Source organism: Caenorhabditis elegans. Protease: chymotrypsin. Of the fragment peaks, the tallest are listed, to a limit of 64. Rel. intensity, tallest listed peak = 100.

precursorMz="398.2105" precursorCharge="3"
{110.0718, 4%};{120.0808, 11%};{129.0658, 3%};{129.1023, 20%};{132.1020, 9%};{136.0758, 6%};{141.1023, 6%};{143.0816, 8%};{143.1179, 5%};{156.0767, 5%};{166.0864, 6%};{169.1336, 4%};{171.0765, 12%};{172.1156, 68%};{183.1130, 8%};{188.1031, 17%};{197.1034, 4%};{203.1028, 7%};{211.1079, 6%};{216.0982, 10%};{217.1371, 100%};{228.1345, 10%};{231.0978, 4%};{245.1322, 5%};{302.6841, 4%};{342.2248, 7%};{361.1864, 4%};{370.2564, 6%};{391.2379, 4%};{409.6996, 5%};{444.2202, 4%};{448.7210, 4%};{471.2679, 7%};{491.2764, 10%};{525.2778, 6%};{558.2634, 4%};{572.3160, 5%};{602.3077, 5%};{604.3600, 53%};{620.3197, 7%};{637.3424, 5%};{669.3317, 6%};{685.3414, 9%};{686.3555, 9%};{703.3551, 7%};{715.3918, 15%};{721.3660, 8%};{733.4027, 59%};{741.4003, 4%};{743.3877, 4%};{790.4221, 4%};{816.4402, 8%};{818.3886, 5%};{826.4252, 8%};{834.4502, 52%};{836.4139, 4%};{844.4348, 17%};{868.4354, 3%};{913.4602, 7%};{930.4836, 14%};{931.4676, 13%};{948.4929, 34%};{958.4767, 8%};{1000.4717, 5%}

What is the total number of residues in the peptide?
Number of residues: 10.

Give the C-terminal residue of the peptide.
That is leucine or isoleucine (L/I).

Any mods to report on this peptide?
None to report.

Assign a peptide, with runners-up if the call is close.
  MINTEGRKML 99%

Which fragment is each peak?
132.10: y1
188.10: int. NT-CO
203.10: int. TE-CO
216.10: int. NT
217.14: a2
228.13: int. IN
231.10: int. TE
245.13: b2
302.68: y5²⁺
342.22: int. GRK
391.24: y3
444.22: int. TEGR
471.27: int. EGRK
604.36: y5
715.39: y6-H2O
733.40: y6
816.44: y7-H2O
834.45: y7
913.46: b8-NH3
930.48: b8
931.47: y8-NH3
948.49: y8

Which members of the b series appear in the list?
b2 and b8.

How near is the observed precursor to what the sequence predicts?
From the calculated m/z, 398.2107, an error of -0.6 ppm follows.

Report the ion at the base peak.
Ion a2 is the peak at m/z 217.1371: the first 2 residues (MI), charge 1+, minus CO.

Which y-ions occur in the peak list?
y1, y3, y5, y6, y7 and y8.